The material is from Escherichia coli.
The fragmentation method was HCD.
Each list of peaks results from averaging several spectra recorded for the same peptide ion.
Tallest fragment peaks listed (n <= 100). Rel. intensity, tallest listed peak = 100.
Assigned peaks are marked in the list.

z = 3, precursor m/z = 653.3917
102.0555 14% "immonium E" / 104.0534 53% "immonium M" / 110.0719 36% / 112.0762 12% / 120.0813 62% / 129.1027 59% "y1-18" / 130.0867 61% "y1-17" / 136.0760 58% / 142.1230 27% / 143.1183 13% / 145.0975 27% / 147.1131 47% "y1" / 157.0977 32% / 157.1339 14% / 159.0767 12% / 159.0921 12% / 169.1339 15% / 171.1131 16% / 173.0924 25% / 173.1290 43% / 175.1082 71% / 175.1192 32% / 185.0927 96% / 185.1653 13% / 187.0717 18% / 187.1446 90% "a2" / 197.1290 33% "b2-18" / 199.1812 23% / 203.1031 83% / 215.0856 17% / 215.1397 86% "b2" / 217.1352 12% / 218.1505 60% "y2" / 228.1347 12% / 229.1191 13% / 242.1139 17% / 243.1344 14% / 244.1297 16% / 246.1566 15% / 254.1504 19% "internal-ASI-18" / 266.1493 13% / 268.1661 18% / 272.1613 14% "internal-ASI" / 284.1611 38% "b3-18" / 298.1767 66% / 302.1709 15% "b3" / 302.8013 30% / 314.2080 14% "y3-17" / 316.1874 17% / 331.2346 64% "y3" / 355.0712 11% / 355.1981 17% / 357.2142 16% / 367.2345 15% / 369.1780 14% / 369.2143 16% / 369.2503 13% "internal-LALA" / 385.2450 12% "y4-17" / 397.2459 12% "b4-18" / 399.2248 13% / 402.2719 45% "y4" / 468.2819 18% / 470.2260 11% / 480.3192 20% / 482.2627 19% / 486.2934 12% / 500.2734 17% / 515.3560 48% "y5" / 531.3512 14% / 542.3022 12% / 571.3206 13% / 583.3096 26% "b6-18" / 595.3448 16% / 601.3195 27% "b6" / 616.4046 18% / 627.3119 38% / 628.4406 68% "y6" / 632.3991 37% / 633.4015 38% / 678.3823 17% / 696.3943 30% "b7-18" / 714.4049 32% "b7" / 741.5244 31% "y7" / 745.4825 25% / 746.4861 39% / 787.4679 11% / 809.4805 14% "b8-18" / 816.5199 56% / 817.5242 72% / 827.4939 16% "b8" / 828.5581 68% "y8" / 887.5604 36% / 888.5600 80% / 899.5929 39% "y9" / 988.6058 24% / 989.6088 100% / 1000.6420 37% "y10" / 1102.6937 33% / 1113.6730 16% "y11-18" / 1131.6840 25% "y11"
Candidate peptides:
  ITSLGELLMTASILLALAK (confident)
Modified residues: none
Formula: C89H160N20O26S
Calculated mass: 1957.1533 Da
Share of listed intensity explained: 39%
Bond coverage: 15 of 18